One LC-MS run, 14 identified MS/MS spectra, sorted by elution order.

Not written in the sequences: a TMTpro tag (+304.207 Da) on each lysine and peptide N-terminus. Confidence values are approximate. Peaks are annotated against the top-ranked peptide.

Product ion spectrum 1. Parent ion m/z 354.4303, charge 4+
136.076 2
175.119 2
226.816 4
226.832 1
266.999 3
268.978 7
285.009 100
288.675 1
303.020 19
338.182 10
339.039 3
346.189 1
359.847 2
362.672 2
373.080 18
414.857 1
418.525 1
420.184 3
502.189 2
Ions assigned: 175.119 [y1], 338.182 [y2], 362.672 [y5++], 420.184 [y6++], 288.675 [b2++], 346.189 [b3++], 359.847 [b6+++], 136.076 [imm Y]
Proposed sequence: RDDRDDYR
Reliability: 90%
Other possibilities: none
Explained intensity: 12%; Organism: Bdellovibrio bacteriovorus; Measured neutral mass: 1413.692 Da

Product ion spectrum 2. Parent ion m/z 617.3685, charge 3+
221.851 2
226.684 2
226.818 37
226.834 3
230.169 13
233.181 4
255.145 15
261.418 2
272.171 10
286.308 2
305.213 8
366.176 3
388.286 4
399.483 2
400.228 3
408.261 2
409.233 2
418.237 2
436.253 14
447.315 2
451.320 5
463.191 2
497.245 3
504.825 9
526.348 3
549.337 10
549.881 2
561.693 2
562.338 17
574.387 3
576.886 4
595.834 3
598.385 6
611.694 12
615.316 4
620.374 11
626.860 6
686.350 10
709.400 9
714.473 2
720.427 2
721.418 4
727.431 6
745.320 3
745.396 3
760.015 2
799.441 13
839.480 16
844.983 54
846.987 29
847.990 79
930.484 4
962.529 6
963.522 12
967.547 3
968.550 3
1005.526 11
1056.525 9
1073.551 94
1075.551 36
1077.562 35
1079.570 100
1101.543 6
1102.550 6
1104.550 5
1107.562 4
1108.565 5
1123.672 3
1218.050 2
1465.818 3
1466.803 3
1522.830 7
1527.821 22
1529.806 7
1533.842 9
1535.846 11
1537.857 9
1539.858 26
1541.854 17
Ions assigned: 451.320 [y1], 598.385 [y2], 727.431 [y3], 447.315 [b2++], 504.825 [b3++], 1123.672 [b4], 562.338 [b4++], 626.860 [b5++], 611.694 [precursor-NH3+++], 305.213 [whole tag]
Proposed sequence: KRDDEFK
Reliability: 90%
Other possibilities: none
Explained intensity: 8%; Organism: Bdellovibrio bacteriovorus; Measured neutral mass: 1849.084 Da

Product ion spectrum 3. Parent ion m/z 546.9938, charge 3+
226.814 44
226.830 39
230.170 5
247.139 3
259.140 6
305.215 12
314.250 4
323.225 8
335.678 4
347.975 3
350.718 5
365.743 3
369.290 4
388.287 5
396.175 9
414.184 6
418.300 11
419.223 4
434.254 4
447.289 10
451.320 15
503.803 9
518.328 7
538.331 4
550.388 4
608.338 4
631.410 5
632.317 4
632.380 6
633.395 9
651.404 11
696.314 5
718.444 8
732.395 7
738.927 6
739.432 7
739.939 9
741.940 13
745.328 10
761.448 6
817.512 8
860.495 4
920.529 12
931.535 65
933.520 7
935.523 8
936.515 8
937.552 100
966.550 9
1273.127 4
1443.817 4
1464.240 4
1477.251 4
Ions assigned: 451.320 [y1], 651.404 [y3], 503.803 [y6++], 418.300 [b1], 633.395 [b3], 761.448 [b4], 305.215 [whole tag]
Proposed sequence: LSQQQVAEK
Reliability: 90%
Other possibilities: none
Explained intensity: 13%; Organism: Bdellovibrio bacteriovorus; Measured neutral mass: 1637.960 Da

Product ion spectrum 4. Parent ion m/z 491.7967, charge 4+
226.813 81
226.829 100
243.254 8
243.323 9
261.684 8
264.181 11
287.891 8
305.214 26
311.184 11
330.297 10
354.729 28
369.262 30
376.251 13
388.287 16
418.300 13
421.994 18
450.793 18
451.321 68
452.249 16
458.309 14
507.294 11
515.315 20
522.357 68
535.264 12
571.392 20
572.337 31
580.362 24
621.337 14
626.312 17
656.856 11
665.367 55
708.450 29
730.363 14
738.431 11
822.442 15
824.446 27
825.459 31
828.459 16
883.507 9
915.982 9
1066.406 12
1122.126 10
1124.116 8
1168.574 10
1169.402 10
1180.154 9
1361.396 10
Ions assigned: 451.321 [y1], 522.357 [y2], 261.684 [y2++], 369.262 [b1++], 450.793 [b2++], 515.315 [b3++], 572.337 [b4++], 665.367 [b6++], 656.856 [b6-NH3++], 305.214 [whole tag]
Proposed sequence: KYENEGIAK
Reliability: 99%
Other possibilities: none
Explained intensity: 33%; Organism: Bdellovibrio bacteriovorus; Measured neutral mass: 1963.158 Da

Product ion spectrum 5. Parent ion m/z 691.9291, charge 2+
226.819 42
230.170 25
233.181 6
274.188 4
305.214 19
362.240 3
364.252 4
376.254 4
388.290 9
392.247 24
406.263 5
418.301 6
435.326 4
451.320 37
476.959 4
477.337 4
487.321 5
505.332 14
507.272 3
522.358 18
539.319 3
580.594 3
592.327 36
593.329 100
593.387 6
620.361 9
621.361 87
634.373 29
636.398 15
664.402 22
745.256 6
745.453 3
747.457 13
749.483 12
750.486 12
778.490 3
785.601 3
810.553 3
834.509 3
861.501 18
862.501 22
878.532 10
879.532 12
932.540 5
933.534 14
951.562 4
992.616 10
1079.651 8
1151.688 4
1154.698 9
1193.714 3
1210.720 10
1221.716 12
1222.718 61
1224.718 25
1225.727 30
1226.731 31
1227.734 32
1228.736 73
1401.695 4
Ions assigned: 451.320 [y1], 522.358 [y2], 636.398 [y3], 749.483 [y4], 878.532 [y5], 392.247 [b1], 505.332 [b2], 634.373 [b3], 747.457 [b4], 861.501 [b5], 932.540 [b6], 487.321 [b2-H2O], 364.252 [a1], 477.337 [a2], 305.214 [whole tag]
Proposed sequence: SIELNAK
Reliability: 99%
Other possibilities: none
Explained intensity: 22%; Organism: Bdellovibrio bacteriovorus; Measured neutral mass: 1381.844 Da

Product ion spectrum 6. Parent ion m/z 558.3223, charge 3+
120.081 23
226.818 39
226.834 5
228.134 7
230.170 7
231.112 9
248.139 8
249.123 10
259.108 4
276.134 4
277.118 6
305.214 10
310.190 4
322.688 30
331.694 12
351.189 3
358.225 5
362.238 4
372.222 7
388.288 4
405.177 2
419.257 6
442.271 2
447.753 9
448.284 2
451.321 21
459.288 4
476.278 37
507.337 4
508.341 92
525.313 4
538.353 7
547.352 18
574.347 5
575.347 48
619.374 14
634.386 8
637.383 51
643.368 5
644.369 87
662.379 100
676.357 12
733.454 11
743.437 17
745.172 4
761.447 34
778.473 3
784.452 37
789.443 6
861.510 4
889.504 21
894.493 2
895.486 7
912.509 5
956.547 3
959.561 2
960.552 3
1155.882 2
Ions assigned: 451.321 [y1], 508.341 [y2], 637.383 [y3], 784.452 [y4], 912.509 [y5], 362.238 [b1], 419.257 [b2], 476.278 [b3], 575.347 [b4], 662.379 [b5], 761.447 [b6], 889.504 [b7], 619.374 [y3-H2O], 310.190 [y3-H2O++], 894.493 [y5-H2O], 895.486 [y5-NH3], 447.753 [y5-H2O++], 644.369 [b5-H2O], 743.437 [b6-H2O], 448.284 [a3], 547.352 [a4], 634.386 [a5], 733.454 [a6], 861.510 [a7], 228.134 [VQ internal], 248.139 [QF-CO internal], 249.123 [FE-CO internal], 259.108 [FE-H2O internal], 276.134 [QF internal], 277.118 [FE internal], 405.177 [QFE internal], 120.081 [imm F], 305.214 [whole tag]
Proposed sequence: GGGVSVQFEGK
Reliability: 99%
Other possibilities: none
Explained intensity: 79%; Organism: Bdellovibrio bacteriovorus; Measured neutral mass: 1671.945 Da

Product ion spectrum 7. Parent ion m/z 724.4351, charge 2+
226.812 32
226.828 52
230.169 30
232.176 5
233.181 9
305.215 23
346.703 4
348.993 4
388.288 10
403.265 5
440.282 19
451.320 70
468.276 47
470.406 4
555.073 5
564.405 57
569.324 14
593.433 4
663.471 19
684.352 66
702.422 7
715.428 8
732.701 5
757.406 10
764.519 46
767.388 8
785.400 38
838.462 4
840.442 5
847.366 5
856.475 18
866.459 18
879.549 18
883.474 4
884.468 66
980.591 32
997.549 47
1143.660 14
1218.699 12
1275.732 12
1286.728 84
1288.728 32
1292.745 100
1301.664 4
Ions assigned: 451.320 [y1], 564.405 [y2], 663.471 [y3], 764.519 [y4], 879.549 [y5], 980.591 [y6], 468.276 [b1], 569.324 [b2], 684.352 [b3], 785.400 [b4], 884.468 [b5], 997.549 [b6], 767.388 [b4-H2O], 866.459 [b5-H2O], 757.406 [a4], 856.475 [a5], 715.428 [precursor-H2O++], 305.215 [whole tag]
Proposed sequence: YTDTVLK
Reliability: 99%
Other possibilities: none
Explained intensity: 56%; Organism: Bdellovibrio bacteriovorus; Measured neutral mass: 1446.856 Da

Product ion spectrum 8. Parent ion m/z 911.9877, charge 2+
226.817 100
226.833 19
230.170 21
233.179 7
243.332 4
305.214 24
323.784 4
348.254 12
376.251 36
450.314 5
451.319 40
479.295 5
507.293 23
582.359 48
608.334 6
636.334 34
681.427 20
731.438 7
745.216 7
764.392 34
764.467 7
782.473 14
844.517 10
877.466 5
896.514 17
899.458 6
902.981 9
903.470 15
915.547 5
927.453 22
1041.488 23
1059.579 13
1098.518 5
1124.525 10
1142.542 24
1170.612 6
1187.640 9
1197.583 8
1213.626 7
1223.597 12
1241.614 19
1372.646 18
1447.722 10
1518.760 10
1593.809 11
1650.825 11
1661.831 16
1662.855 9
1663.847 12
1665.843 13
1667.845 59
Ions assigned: 451.319 [y1], 582.359 [y2], 681.427 [y3], 782.473 [y4], 896.514 [y5], 1059.579 [y6], 1187.640 [y7], 1447.722 [y9], 376.251 [b1], 507.293 [b2], 636.334 [b3], 764.392 [b4], 927.453 [b5], 1041.488 [b6], 1142.542 [b7], 1241.614 [b8], 1372.646 [b9], 764.467 [y4-H2O], 1170.612 [y7-NH3], 1124.525 [b7-H2O], 1223.597 [b8-H2O], 348.254 [a1], 479.295 [a2], 608.334 [a3], 899.458 [a5], 902.981 [precursor-H2O++], 903.470 [precursor-NH3++], 305.214 [whole tag]
Proposed sequence: AMEQYNTVMK
Reliability: 99%
Other possibilities: none
Explained intensity: 59%; Organism: Bdellovibrio bacteriovorus; Measured neutral mass: 1821.961 Da

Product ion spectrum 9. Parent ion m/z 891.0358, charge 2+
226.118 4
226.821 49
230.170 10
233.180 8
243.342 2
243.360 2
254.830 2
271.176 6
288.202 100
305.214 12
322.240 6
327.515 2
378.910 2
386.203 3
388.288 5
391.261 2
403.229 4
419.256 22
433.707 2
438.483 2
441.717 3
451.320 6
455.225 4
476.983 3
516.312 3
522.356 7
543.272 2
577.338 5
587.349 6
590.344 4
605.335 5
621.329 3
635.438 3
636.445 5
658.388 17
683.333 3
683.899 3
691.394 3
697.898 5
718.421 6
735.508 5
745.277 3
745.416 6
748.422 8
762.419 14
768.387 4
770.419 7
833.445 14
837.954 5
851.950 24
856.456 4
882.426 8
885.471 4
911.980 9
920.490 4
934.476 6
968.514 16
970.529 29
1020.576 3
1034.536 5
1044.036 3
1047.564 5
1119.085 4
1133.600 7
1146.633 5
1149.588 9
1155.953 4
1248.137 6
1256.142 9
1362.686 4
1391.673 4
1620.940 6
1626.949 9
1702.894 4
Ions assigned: 451.320 [y1], 522.356 [y2], 635.438 [y3], 590.344 [b3], 691.394 [b4], 934.476 [b6], 1047.564 [b7], 1146.633 [b8], 305.214 [whole tag]
Proposed sequence: GLDTENIVIAK
Reliability: 90%
Other possibilities: none
Explained intensity: 9%; Organism: Bdellovibrio bacteriovorus; Measured neutral mass: 1780.057 Da

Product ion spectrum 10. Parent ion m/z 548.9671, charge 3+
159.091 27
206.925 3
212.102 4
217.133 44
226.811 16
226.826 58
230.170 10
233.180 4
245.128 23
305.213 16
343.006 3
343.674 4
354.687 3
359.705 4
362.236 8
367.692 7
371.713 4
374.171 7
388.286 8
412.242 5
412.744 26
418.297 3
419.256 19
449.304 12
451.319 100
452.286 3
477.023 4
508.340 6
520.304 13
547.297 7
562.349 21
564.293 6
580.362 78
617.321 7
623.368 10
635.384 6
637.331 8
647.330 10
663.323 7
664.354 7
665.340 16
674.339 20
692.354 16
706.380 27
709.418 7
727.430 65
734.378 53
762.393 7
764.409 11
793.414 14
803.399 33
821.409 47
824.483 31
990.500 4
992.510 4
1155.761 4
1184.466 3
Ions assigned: 451.319 [y1], 580.362 [y2], 727.430 [y3], 824.483 [y4], 412.744 [y4++], 362.236 [b1], 419.256 [b2], 734.378 [b4], 821.409 [b5], 562.349 [y2-H2O], 709.418 [y3-H2O], 803.399 [b5-H2O], 520.304 [a3], 706.380 [a4], 793.414 [a5], 217.133 [PF-CO internal], 245.128 [PF internal], 374.171 [PFE internal], 159.091 [imm W], 305.213 [whole tag]
Proposed sequence: GGEWSPFEK
Reliability: 99%
Other possibilities: none
Explained intensity: 68%; Organism: Bdellovibrio bacteriovorus; Measured neutral mass: 1643.879 Da

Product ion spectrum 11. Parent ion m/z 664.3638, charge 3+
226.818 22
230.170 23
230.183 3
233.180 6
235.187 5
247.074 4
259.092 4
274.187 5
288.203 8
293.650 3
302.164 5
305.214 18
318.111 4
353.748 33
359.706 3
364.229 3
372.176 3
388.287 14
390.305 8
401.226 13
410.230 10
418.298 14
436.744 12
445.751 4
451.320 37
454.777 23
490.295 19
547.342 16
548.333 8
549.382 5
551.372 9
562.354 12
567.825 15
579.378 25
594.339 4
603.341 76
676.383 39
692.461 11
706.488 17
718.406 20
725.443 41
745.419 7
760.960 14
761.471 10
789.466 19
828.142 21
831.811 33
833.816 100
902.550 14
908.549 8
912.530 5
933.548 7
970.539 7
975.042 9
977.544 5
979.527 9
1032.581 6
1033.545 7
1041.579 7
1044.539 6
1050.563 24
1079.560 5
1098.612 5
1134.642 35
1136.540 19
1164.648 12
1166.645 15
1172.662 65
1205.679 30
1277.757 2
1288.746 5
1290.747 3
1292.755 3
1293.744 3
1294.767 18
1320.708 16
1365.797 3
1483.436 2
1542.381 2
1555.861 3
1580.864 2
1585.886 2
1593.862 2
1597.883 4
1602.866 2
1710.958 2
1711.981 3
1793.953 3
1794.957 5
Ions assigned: 451.320 [y1], 579.378 [y2], 692.461 [y3], 490.295 [b2], 718.406 [b4], 562.354 [y2-NH3], 305.214 [whole tag]
Proposed sequence: GQIDTAMDYLQK
Reliability: 90%
Other possibilities: none
Explained intensity: 12%; Organism: Bdellovibrio bacteriovorus; Measured neutral mass: 1990.070 Da

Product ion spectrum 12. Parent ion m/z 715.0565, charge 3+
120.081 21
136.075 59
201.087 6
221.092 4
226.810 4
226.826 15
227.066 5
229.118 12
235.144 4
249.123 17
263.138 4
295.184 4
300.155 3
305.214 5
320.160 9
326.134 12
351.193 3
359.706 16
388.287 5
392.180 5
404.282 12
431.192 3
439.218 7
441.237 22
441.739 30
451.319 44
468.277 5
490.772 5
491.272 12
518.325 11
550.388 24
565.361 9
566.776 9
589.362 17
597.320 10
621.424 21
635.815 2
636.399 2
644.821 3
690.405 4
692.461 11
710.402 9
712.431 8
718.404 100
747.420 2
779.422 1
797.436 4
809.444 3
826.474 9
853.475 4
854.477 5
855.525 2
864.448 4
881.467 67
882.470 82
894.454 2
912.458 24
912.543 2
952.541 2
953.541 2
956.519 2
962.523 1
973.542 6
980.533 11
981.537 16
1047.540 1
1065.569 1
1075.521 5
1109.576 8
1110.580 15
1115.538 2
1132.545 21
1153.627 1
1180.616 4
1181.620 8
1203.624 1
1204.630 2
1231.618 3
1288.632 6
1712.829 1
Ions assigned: 451.319 [y1], 550.388 [y2], 621.424 [y3], 692.461 [y4], 855.525 [y5], 912.543 [y6], 468.277 [b1], 597.320 [b2], 710.402 [b3], 797.436 [b4], 912.458 [b5], 1075.521 [b6], 1132.545 [b7], 1231.618 [b8], 1288.632 [b9], 779.422 [b4-H2O], 894.454 [b5-H2O], 1203.624 [a8], 320.160 [YGV internal], 136.075 [imm Y], 305.214 [whole tag], 1204.630 [a8 M+1]
Proposed sequence: YELSDYGVGYAAVK
Reliability: 99%
Other possibilities: none
Explained intensity: 29%; Organism: Bdellovibrio bacteriovorus; Measured neutral mass: 2142.148 Da

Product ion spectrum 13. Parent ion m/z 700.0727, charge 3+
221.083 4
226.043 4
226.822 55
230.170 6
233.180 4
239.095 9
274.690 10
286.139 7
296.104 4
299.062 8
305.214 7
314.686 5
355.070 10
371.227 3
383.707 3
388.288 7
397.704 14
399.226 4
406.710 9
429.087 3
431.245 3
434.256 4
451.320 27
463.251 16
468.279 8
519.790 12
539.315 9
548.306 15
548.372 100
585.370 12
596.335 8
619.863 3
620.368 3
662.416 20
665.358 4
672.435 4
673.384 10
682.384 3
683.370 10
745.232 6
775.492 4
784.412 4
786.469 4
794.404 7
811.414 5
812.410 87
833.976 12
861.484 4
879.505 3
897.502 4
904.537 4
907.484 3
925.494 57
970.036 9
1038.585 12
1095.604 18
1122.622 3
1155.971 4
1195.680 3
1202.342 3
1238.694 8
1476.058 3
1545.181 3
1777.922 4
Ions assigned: 451.320 [y1], 548.372 [y2], 274.690 [y2++], 662.416 [y3], 775.492 [y4], 904.537 [y5], 468.279 [b1], 539.315 [b2], 596.335 [b3], 683.370 [b4], 812.410 [b5], 925.494 [b6], 1038.585 [b7], 1095.604 [b8], 665.358 [b4-H2O], 794.404 [b5-H2O], 907.484 [b6-H2O], 784.412 [a5], 897.502 [a6], 286.139 [GVE internal], 399.226 [IGVE internal], 305.214 [whole tag]
Proposed sequence: YAGSEIIGVELNPK
Reliability: 99%
Other possibilities: none
Explained intensity: 58%; Organism: Bdellovibrio bacteriovorus; Measured neutral mass: 2097.196 Da

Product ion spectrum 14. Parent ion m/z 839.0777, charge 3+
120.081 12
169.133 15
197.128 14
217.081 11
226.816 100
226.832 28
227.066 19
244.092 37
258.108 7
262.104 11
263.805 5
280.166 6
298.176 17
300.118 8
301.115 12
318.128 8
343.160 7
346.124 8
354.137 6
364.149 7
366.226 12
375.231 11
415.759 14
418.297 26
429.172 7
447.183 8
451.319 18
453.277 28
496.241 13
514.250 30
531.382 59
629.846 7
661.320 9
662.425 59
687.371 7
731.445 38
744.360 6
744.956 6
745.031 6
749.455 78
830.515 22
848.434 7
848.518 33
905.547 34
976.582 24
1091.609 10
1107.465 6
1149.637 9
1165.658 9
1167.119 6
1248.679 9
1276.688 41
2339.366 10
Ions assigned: 262.104 [y2], 418.297 [b1], 531.382 [b2], 662.425 [b3], 749.455 [b4], 848.518 [b5], 905.547 [b6], 976.582 [b7], 1091.609 [b8], 1276.688 [b10], 244.092 [y2-H2O], 731.445 [b4-H2O], 830.515 [b5-H2O], 169.133 [PV-CO internal], 197.128 [PV internal], 217.081 [TD internal], 280.166 [PVT-H2O internal], 298.176 [PVT internal], 300.118 [TTD-H2O internal], 301.115 [DGQ internal], 318.128 [TTD internal], 343.160 [VGAD internal], 346.124 [SEE internal], 364.149 [TDF internal], 514.250 [PVTTD internal], 661.320 [PVTTDF internal], 120.081 [imm F]
Proposed sequence: LLMSVGADGQPVTTDFTSEEN
Reliability: 99%
Other possibilities: none
Explained intensity: 64%; Organism: Bdellovibrio bacteriovorus; Measured neutral mass: 2514.211 Da

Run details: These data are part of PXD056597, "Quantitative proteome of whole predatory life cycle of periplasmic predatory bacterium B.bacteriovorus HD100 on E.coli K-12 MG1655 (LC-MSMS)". Sampled organism(s): Bdellovibrio bacteriovorus HD100. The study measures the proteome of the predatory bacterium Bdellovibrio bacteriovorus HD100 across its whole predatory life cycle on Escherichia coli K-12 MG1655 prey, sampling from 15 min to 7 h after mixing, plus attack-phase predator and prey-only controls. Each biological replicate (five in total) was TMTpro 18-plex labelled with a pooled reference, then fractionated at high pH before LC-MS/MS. Cell pellets boiled in SDS/DTT, SP3 cleanup, trypsin digestion, TMTpro 18-plex labelling with pooled reference, high-pH reversed-phase prefractionation into 9 pools, nano-LC C18 DDA on Orbitrap with HCD. Sample conditions: strain: HD100 and K-12 MG1655; material: cell pellet; genotype: wild type; medium: Ca/HEPES buffer. Cleavage enzyme: trypsin. The spectra were recorded on Orbitrap Fusion Lumos.